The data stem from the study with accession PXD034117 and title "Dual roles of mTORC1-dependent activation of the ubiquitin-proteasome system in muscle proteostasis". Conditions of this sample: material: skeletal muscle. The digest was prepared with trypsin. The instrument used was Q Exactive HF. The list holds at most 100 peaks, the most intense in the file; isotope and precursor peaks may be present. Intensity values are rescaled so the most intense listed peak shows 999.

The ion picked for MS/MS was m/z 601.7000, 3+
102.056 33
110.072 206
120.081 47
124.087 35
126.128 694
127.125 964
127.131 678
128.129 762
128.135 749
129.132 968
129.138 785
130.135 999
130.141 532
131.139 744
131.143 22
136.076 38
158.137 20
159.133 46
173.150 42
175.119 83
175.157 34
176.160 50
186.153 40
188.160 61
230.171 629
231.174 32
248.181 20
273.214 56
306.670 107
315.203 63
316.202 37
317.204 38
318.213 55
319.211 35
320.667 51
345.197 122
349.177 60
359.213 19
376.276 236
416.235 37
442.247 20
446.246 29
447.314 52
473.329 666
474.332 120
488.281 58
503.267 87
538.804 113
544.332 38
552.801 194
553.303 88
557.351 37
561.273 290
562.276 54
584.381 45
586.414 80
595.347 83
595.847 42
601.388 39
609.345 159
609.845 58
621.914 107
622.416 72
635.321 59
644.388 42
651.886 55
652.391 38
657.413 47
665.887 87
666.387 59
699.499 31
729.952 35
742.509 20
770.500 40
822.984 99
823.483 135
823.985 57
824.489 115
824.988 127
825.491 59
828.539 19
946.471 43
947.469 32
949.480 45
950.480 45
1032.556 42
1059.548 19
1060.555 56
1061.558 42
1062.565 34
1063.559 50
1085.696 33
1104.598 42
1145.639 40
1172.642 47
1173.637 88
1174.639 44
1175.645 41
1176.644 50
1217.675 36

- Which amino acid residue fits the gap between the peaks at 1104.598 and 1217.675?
  It works out to 113.077, which fits leucine or isoleucine (L/I) (residue mass 113.084).

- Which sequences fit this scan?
  (tmt)-DTDGK(tmt)ELLPK(tmt)
P(correct): 99%

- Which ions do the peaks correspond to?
  130.135: tag reporter | 129.132: tag reporter | 127.125: tag reporter | 129.138: tag reporter | 128.129: tag reporter | 128.135: tag reporter | 131.139: tag reporter | 126.128: tag reporter | 127.131: tag reporter | 473.329: y2 | 230.171: cleaved tag | 130.141: tag reporter | 561.273: b3 | 376.276: y1 | 552.801: b6^2+ | 609.345: b7^2+ | 345.197: b1 | 474.332: y2 isotope | 621.914: y7^2+ | 553.303: b6^2+ isotope | 665.887: b8^2+ | 586.414: y3 | 622.416: y7^2+ isotope | 666.387: b8^2+ isotope | 609.845: b7^2+ isotope | 488.281: b5^2+ | 562.276: b3 isotope | 657.413: internal GK(tmt)EL | 1104.598: b6 | 317.204: a1 | 544.332: internal GK(tmt)E | 1217.675: b7 | 729.952: y9^2+ | 102.056: imm. E | 231.174: cleaved tag isotope | 699.499: y4 | 446.246: b2 | 131.143: tag reporter | 828.539: y5